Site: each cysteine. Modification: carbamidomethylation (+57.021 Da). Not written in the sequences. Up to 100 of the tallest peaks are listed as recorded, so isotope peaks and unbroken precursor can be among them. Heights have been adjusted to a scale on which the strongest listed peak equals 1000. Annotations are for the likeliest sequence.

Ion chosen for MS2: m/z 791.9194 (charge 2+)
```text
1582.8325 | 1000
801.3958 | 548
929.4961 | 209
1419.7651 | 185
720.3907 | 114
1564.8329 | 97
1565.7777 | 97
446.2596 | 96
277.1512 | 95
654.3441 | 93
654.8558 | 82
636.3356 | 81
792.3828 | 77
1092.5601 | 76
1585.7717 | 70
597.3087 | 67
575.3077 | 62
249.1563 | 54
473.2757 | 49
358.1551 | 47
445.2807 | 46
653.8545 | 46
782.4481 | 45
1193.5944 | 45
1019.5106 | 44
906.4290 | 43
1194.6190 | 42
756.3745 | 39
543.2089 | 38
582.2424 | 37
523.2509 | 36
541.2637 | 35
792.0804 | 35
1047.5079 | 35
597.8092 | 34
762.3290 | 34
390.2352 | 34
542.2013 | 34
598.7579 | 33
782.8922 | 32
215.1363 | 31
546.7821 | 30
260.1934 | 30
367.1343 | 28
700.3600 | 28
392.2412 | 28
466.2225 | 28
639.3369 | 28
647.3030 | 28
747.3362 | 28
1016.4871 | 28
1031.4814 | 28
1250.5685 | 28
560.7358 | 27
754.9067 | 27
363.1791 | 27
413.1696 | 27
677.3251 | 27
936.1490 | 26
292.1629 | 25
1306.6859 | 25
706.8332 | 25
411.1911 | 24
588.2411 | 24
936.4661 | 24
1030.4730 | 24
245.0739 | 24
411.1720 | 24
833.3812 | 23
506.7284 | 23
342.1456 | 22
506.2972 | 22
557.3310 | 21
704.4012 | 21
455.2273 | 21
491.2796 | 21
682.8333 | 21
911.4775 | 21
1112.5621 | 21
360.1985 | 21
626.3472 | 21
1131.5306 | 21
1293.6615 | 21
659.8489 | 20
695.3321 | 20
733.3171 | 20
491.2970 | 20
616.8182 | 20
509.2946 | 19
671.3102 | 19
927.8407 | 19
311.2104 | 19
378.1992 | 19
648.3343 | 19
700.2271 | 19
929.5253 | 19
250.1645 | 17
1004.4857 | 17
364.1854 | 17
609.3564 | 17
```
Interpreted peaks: 249.1563 (a2+) | 260.1934 (y2+) | 277.1512 (b2+) | 378.1992 (internal-ITY) | 390.2352 (b3+) | 446.2596 (y4+) | 473.2757 (b4-H2O+) | 491.2796 (b4+) | 506.2972 (internal-ITYK) | 546.7821 (y9++) | 575.3077 (y5+) | 597.3087 (y10++) | 597.8092 (y10++ iso1) | 636.3356 (b5-H2O+) | 653.8545 (y11++) | 654.3441 (b5+) | 782.4481 (b6+) | 801.3958 (y7+) | 911.4775 (y8-H2O+) | 929.4961 (y8+) | 1092.5601 (y9+) | 1193.5944 (y10+) | 1194.6190 (b10+) | 1306.6859 (y11+) | 1419.7651 (y12+) | 1582.8325 (precursor+)
Best match: YIITYKPEEGELK, 0.99
Modified residues: none | Formula: C74H115N15O23 | Calculated monoisotopic mass: 1581.8290 Da | Error: -3.0 ppm | Matched intensity: 57% | Backbone bonds with an ion: 10 of 12 | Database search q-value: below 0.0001 | Measured neutral mass: 1581.824 Da

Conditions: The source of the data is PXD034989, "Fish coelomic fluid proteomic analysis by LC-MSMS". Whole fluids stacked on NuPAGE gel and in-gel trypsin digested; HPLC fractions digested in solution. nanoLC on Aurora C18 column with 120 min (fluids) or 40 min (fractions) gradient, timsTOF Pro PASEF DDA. Proteins were cut into peptides with trypsin. Mass spectrometer used: timsTOF Pro.